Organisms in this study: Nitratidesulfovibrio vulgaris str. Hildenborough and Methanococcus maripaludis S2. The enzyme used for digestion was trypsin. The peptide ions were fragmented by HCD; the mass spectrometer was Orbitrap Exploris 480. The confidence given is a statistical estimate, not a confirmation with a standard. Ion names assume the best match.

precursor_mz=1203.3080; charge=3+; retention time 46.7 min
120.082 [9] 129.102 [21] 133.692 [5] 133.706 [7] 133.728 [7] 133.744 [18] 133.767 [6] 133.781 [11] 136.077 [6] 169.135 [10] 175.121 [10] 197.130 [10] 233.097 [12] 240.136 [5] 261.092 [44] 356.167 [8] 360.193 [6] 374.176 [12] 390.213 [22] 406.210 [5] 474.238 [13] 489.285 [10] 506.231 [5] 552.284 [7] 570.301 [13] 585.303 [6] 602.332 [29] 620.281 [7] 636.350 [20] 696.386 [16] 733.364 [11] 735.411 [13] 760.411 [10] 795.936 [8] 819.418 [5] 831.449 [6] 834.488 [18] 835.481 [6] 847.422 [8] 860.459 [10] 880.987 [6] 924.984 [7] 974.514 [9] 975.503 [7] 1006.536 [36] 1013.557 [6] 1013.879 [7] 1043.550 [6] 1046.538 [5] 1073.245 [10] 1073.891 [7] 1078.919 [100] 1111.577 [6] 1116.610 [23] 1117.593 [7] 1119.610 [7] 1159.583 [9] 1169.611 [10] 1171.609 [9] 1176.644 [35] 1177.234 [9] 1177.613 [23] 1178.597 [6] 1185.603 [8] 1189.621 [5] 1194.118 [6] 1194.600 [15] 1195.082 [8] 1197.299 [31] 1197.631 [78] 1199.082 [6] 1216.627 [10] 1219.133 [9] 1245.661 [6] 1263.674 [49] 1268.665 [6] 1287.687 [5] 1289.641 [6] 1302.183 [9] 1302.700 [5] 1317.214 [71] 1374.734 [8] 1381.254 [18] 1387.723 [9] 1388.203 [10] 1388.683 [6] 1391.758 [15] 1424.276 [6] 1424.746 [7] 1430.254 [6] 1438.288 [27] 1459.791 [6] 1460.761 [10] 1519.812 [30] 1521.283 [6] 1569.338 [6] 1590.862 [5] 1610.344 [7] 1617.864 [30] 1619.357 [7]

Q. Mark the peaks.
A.
175.121 → y(1)
390.213 → y(3)
489.285 → y(4)
636.350 → y(5)
735.411 → y(6)
834.488 → y(7)
1006.536 → y(9)
1119.610 → y(10)
1176.644 → y(11)
1263.674 → y(12)
1391.758 → y(13)
696.386 → y(13)^2
1519.812 → y(14)
760.411 → y(14)^2
1590.862 → y(15)
795.936 → y(15)^2
860.459 → y(16)^2
924.984 → y(17)^2
974.514 → y(18)^2
1169.611 → y(21)^2
1219.133 → y(22)^2
1268.665 → y(23)^2
1317.214 → y(24)^2
1381.254 → y(25)^2
1438.288 → y(26)^2
1569.338 → y(28)^2
1617.864 → y(29)^2
1078.919 → y(29)^3
1116.610 → y(30)^3
261.092 → b(2)
374.176 → b(3)
570.301 → b(5)
733.364 → b(6)
975.503 → b(8)
1171.609 → b(10)
1216.627 → b(21)^2
1387.723 → b(25)^2
1245.661 → y(12)-18
1374.734 → y(13)-17
356.167 → b(3)-18
552.284 → b(5)-18
233.097 → a(2)
1197.299 → p-18^3
1197.631 → p-17^3
169.135 → internal PV-28
197.130 → internal PV
360.193 → internal PVY
406.210 → internal YNK
474.238 → internal PVYN
602.332 → internal PVYNK
120.082 → Imm-F
136.077 → Imm-Y

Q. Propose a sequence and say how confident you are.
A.
- EMLPVYNKPVVQYVVEEAQKSGIGDVVFVTNR 0.99